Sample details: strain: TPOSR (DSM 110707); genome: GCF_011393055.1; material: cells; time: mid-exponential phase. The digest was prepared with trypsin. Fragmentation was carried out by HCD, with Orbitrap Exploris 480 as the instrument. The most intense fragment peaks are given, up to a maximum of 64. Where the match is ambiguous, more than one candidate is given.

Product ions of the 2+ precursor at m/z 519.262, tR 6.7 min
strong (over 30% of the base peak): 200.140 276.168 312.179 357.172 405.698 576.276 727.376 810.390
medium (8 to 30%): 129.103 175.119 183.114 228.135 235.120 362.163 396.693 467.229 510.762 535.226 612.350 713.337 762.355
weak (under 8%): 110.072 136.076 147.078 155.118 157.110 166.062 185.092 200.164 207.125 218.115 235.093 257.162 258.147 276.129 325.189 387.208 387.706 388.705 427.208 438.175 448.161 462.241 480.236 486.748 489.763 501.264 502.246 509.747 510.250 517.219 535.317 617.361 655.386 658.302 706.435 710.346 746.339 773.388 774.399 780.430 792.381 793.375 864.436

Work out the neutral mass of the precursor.
In daltons, 1036.509, from (m/z − 1.00728) × 2.

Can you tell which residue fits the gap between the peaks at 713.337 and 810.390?
A difference of 97.053 is observed; it matches proline (P), residue mass 97.053.

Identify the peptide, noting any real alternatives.
NLPHGQDTR
Confidence in the match: firm, 98%

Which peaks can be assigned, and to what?
175.12 (y1) | 276.17 (y2) | 576.28 (y5) | 713.34 (y6) | 357.17 (y6(2+)) | 810.39 (y7) | 405.70 (y7(2+)) | 228.14 (b2) | 325.19 (b3) | 762.36 (b7) | 157.11 (y1-18) | 792.38 (y7-18) | 396.69 (y7-18(2+)) | 501.26 (b5-18) | 502.25 (b5-17) | 200.14 (a2) | 207.13 (internal-PH-28) | 235.12 (internal-PH) | 438.18 (internal-HGQD) | 535.23 (internal-PHGQD) | 110.07 (immonium H)

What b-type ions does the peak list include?
b2, b3 and b7.

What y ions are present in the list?
y1, y2, y5, y6 and y7.